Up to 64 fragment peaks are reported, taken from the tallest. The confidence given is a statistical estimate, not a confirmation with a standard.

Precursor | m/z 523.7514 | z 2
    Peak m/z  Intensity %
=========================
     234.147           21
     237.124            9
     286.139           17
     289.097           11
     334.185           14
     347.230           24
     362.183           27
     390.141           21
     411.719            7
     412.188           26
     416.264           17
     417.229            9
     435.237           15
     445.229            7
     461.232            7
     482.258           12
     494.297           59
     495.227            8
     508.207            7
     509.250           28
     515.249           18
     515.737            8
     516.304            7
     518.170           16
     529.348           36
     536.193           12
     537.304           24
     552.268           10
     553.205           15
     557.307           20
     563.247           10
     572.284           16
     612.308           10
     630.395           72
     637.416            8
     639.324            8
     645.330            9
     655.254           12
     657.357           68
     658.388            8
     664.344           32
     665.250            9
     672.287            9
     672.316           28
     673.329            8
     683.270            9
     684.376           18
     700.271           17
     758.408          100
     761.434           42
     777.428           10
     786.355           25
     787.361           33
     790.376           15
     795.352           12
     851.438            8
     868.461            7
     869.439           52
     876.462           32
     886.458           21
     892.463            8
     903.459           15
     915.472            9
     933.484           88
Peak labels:
mz,ion
234.147,y2
347.230,y3
494.297,y4
657.357,y5
758.408,y6
886.458,y7
289.097,b2
390.141,b3
553.205,b4
700.271,b5
868.461,y7-18
869.439,y7-17
795.352,b6-18
515.249,precursor-17^2
412.188,internal TYF
Rank 1: C[Carbamidomethyl]QTYFLSK
Confidence in the match: 99%
Could also be: none
Mods: carbamidomethylation on C1
Monoisotopic mass: 1045.4903 Da
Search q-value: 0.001
Residues the ladder does not order: S7-K8

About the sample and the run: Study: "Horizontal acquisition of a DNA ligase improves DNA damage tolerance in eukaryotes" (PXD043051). The sample under study is from Adineta vaga. Sample details: material: whole animal soluble protein extract. Enzymatic digestion was performed using trypsin. Acquisition was done on timsTOF Pro.